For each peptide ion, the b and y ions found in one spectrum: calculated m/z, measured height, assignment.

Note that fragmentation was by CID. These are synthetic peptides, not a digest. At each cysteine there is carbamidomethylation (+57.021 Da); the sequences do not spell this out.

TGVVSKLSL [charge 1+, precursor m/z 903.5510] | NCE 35
258.14 2 <b3>
357.21 6 <b4>
444.25 9 <b5>
460.31 7 <y4>
547.34 15 <y5>
572.34 22 <b6>
646.41 6 <y6>
685.42 100 <b7>
745.48 1 <y7>
772.46 55 <b8>

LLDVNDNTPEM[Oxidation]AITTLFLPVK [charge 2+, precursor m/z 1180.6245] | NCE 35
342.20 1 <b3>
343.23 11 <y3>
441.27 2 <b4>
456.32 10 <y4>
555.31 3 <b5>
603.39 14 <y5>
670.34 8 <b6>
716.47 10 <y6>
738.41 3 <y13²⁺>
784.38 5 <b7>
788.94 1 <y14²⁺>
817.52 8 <y7>
885.43 13 <b8>
918.57 25 <y8>
960.49 8 <y17²⁺>
1031.65 13 <y9>
1067.54 4 <y19²⁺>
1102.69 9 <y10>
1111.53 2 <b10>
1124.08 1 <y20²⁺>
1249.72 4 <y11>
1329.60 4 <b12>
1378.77 3 <y12>
1442.68 7 <b13>
1475.82 100 <y13>
1543.73 3 <b14>
1576.87 18 <y14>
1644.78 2 <b15>
1690.91 11 <y15>
1757.86 4 <b16>
1805.94 7 <y16>
1904.93 5 <b17>
1919.98 5 <y17>

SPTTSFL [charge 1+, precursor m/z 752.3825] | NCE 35
279.17 7 <y2>
286.14 5 <b3>
366.20 3 <y3>
387.19 19 <b4>
467.25 12 <y4>
474.22 42 <b5>
568.30 17 <y5>
621.29 100 <b6>
665.35 5 <y6>

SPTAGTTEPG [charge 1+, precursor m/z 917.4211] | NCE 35
515.25 3 <b6>
561.25 3 <y6>
616.29 6 <b7>
632.29 3 <y7>
733.34 2 <y8>
745.34 100 <b8>
842.39 3 <b9>

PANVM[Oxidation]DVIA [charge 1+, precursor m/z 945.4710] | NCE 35
283.14 1 <b3>
382.21 6 <b4>
529.24 11 <b5>
564.27 2 <y5>
644.27 22 <b6>
743.34 63 <b7>
777.38 1 <y7>
856.42 100 <b8>

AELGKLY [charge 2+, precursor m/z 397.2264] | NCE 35
182.08 5 <y1>
201.09 51 <b2>
295.17 2 <y2>
297.19 3 <y5²⁺>
314.17 12 <b3>
361.71 2 <y6²⁺>
480.28 31 <y4>
499.29 2 <b5>
593.37 100 <y5>
612.37 7 <b6>

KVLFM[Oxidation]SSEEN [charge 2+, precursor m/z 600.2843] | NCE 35
228.17 4 <b2>
262.10 12 <y2>
341.25 31 <b3>
361.70 2 <b6²⁺>
391.15 2 <y3>
405.21 2 <b7²⁺>
469.74 10 <b8²⁺>
478.18 35 <y4>
488.32 33 <b4>
565.21 32 <y5>
635.36 40 <b5>
712.25 29 <y6>
722.39 19 <b6>
809.42 23 <b7>
859.31 46 <y7>
938.47 54 <b8>
972.40 14 <y8>
1067.51 100 <b9>
1071.47 19 <y9>

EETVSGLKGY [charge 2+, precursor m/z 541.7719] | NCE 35
182.08 5 <y1>
239.10 14 <y2>
259.09 4 <b2>
360.14 2 <b3>
367.20 35 <y3>
451.23 1 <b9²⁺>
459.21 3 <b4>
480.28 6 <y4>
624.34 100 <y6>
716.35 3 <b7>
723.40 9 <y7>
824.45 13 <y8>
844.44 5 <b8>
901.46 3 <b9>

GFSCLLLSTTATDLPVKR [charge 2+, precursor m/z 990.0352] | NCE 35
402.28 1 <y3>
452.16 2 <b4>
499.34 27 <y4>
500.79 7 <y9²⁺>
565.24 4 <b5>
594.83 2 <y11²⁺>
612.42 63 <y5>
651.37 3 <y12²⁺>
678.33 11 <b6>
707.92 3 <y13²⁺>
727.45 13 <y6>
764.46 5 <y14²⁺>
791.41 14 <b7>
828.49 23 <y7>
844.47 11 <y15²⁺>
878.44 7 <b8>
887.99 14 <y16²⁺>
899.53 29 <y8>
902.98 2 <b17²⁺>
961.52 7 <y17²⁺>
1000.58 27 <y9>
1080.54 2 <b10>
1101.63 41 <y10>
1151.58 3 <b11>
1188.66 100 <y11>
1252.62 2 <b12>
1301.74 56 <y12>
1367.65 8 <b13>
1414.83 20 <y13>
1480.74 6 <b14>
1527.91 4 <y14>
1676.86 1 <b16>
1804.95 2 <b17>

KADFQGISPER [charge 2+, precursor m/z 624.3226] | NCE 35
200.14 4 <b2>
304.16 4 <y2>
315.17 18 <b3>
393.71 2 <y7²⁺>
401.21 29 <y3>
424.22 4 <b8²⁺>
462.23 12 <b4>
467.24 4 <y8²⁺>
472.75 2 <b9²⁺>
488.25 73 <y4>
524.76 14 <y9²⁺>
537.27 33 <b10²⁺>
560.28 6 <y10²⁺>
590.29 22 <b5>
601.33 27 <y5>
647.31 4 <b6>
658.35 100 <y6>
760.40 29 <b7>
786.41 49 <y7>
847.43 35 <b8>
933.48 69 <y8>
944.48 4 <b9>
1048.51 55 <y9>
1073.53 35 <b10>
1119.54 55 <y10>

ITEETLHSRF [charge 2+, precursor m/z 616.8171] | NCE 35
215.14 10 <b2>
322.19 12 <y2>
344.18 3 <b3>
380.71 6 <y6²⁺>
409.22 68 <y3>
412.71 2 <b7²⁺>
445.23 10 <y7²⁺>
456.23 2 <b8²⁺>
473.22 9 <b4>
509.75 86 <y8²⁺>
534.28 93 <b9²⁺>
546.28 100 <y4>
560.28 91 <y9²⁺>
574.27 12 <b5>
659.36 49 <y5>
687.36 11 <b6>
760.41 55 <y6>
824.41 42 <b7>
889.45 38 <y7>
911.45 7 <b8>
1018.50 49 <y8>
1067.55 1 <b9>
1119.54 11 <y9>

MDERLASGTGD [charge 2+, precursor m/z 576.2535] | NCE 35
191.07 10 <y2>
247.07 4 <b2>
292.11 7 <y3>
349.14 13 <y4>
358.67 1 <b6²⁺>
376.12 3 <b3>
388.70 2 <y8²⁺>
402.19 4 <b7²⁺>
430.70 2 <b8²⁺>
436.17 48 <y5>
453.22 3 <y9²⁺>
481.22 27 <b9²⁺>
507.20 17 <y6>
509.73 23 <b10²⁺>
510.73 10 <y10²⁺>
532.22 16 <b4>
620.29 7 <y7>
645.30 19 <b5>
716.34 100 <b6>
776.39 7 <y8>
803.37 48 <b7>
860.39 20 <b8>
905.43 14 <y9>
961.44 39 <b9>
1018.46 2 <b10>
1020.46 7 <y10>